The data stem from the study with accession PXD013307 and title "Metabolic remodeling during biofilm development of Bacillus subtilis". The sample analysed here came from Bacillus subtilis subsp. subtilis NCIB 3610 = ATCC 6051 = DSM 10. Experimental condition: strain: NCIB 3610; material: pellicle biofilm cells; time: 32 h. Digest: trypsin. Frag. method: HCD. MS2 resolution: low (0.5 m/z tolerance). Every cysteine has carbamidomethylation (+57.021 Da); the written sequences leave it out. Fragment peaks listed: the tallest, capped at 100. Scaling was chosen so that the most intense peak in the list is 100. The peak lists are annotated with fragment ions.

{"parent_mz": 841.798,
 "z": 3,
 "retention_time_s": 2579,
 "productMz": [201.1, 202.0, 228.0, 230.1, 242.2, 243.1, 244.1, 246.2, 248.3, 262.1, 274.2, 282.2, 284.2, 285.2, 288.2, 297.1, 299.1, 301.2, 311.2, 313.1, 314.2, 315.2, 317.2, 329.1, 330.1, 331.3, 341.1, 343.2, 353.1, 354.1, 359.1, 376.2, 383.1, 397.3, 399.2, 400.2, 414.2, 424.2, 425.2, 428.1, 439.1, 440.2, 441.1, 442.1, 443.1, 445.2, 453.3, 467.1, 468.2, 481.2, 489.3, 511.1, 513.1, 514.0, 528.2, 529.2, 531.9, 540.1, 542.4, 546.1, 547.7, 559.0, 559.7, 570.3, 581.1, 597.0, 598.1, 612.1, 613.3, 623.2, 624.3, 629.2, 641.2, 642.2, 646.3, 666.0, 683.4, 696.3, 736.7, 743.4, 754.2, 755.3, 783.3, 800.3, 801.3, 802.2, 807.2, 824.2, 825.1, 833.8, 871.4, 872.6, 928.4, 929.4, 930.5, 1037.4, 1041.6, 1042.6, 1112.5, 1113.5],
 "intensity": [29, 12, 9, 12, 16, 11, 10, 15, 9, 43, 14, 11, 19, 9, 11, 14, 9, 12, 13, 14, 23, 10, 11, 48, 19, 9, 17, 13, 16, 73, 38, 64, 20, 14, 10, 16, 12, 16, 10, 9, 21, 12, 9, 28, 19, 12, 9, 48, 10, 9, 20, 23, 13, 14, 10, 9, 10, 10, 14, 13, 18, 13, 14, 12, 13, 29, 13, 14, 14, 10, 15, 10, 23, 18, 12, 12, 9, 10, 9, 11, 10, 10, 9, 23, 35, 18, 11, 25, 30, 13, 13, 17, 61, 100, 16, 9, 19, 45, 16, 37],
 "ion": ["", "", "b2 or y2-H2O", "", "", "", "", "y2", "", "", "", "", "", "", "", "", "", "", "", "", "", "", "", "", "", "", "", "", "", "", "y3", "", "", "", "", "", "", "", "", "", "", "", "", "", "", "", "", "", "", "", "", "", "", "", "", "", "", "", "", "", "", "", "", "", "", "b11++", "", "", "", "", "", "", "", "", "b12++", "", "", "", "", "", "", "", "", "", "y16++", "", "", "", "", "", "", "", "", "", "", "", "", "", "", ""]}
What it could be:
1. KVIQEHSTIGVVITTDGTIGDIAR (confidence 90%)
Mods: none
Cleavages seen: 5 of 23
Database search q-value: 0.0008
From protein: Stage IV sporulation protein A (spoIVA, P35149)
Location: 139-162
Species: Bacillus subtilis
Stretches of unproven order: K1-T8, I9-V11, I13-D21, A23-R24